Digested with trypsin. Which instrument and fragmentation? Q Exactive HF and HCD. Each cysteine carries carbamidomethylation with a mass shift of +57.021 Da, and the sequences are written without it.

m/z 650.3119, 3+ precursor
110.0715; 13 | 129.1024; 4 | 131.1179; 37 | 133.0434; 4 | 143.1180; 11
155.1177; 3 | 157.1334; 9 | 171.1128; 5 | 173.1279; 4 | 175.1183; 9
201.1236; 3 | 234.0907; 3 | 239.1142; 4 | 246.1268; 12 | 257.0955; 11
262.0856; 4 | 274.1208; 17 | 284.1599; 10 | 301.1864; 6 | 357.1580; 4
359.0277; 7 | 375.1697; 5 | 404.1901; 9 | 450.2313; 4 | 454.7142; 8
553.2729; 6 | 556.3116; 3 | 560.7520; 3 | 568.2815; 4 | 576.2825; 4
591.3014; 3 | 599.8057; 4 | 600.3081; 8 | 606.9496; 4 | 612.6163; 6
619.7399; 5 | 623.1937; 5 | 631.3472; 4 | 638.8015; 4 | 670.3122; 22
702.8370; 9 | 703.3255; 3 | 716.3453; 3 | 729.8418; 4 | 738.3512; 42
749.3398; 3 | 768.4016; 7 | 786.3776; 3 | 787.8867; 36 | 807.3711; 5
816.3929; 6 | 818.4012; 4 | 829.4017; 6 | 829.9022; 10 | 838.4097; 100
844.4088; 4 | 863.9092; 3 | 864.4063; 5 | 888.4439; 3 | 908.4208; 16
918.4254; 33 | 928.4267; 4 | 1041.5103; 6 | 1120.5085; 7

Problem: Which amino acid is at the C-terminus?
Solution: Arginine (R).

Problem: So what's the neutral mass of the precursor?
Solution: The value is 1947.914 Da, the product of (m/z − 1.00728) and 3.

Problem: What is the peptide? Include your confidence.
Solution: LCTVAQRPDTHGYSTSR [0.99]

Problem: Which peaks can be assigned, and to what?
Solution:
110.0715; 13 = immonium H | 129.1024; 4 = n/a | 131.1179; 37 = n/a | 133.0434; 4 = immonium C(cam) | 143.1180; 11 = VA-CO internal
155.1177; 3 = n/a | 157.1334; 9 = n/a | 171.1128; 5 = VA internal | 173.1279; 4 = TV-CO internal | 175.1183; 9 = y1
201.1236; 3 = TV internal | 234.0907; 3 = CT-CO internal | 239.1142; 4 = TH internal | 246.1268; 12 = a2 | 257.0955; 11 = n/a
262.0856; 4 = CT internal | 274.1208; 17 = b2 | 284.1599; 10 = n/a | 301.1864; 6 = n/a | 357.1580; 4 = b3-H2O
359.0277; 7 = n/a | 375.1697; 5 = b3 | 404.1901; 9 = y7(2+) | 450.2313; 4 = y4 | 454.7142; 8 = y8(2+)
553.2729; 6 = n/a | 556.3116; 3 = n/a | 560.7520; 3 = y10(2+) | 568.2815; 4 = n/a | 576.2825; 4 = n/a
591.3014; 3 = n/a | 599.8057; 4 = n/a | 600.3081; 8 = n/a | 606.9496; 4 = n/a | 612.6163; 6 = y16(3+)
619.7399; 5 = n/a | 623.1937; 5 = n/a | 631.3472; 4 = n/a | 638.8015; 4 = y11(2+) | 670.3122; 22 = y6
702.8370; 9 = y12(2+) | 703.3255; 3 = n/a | 716.3453; 3 = n/a | 729.8418; 4 = y13-NH3(2+) | 738.3512; 42 = y13(2+)
749.3398; 3 = n/a | 768.4016; 7 = n/a | 786.3776; 3 = n/a | 787.8867; 36 = y14(2+) | 807.3711; 5 = y7
816.3929; 6 = n/a | 818.4012; 4 = n/a | 829.4017; 6 = y15-H2O(2+) | 829.9022; 10 = y15-NH3(2+) | 838.4097; 100 = y15(2+)
844.4088; 4 = b15(2+) | 863.9092; 3 = n/a | 864.4063; 5 = n/a | 888.4439; 3 = n/a | 908.4208; 16 = y8
918.4254; 33 = y16(2+) | 928.4267; 4 = n/a | 1041.5103; 6 = b9 | 1120.5085; 7 = y10